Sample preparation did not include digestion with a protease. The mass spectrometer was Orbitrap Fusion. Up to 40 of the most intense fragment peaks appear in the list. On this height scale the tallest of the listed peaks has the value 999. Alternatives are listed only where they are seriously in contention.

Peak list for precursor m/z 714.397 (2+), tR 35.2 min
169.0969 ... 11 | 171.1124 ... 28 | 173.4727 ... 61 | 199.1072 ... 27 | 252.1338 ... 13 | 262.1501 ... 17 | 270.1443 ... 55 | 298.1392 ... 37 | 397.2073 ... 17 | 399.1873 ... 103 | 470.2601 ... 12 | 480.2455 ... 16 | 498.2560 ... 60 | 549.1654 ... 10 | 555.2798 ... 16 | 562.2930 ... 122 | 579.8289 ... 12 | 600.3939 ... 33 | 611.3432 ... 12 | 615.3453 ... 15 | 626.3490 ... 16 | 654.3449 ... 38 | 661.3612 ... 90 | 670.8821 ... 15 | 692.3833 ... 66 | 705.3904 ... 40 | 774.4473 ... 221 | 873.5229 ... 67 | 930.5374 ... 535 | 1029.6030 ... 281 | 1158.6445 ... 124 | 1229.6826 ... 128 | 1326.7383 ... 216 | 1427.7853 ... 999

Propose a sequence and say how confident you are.
1. TPAEVGVLVGKDRS, almost certain

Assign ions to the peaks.
ion	m/z
internal-PA	169.10
a2	171.11
b2	199.11
b3-H2O	252.13
y2	262.15
b3	270.14
internal-PAE	298.14
internal-PAEV	397.21
b4	399.19
a5	470.26
b5-H2O	480.25
b5	498.26
b6	555.28
y5	562.29
y11^2+	579.83
y12^2+	615.35
a7	626.35
b7	654.34
y6	661.36
parent-H2O^2+	705.39
y7	774.45
y9	930.54
y10	1029.60
y11	1158.64
y12	1229.68
y13	1326.74
parent	1427.79

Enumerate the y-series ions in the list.
y2, y5, y6, y7, y9, y10, y11, y12 and y13.

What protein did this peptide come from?
Profilin-1 (PFN1, P07737), residues 44 to 57.

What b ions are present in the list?
b2, b3, b4, b5, b6 and b7.

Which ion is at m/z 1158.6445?
Ion y11 is the peak at m/z 1158.6445: the last 11 residues (EVGVLVGKDRS), charge 1+.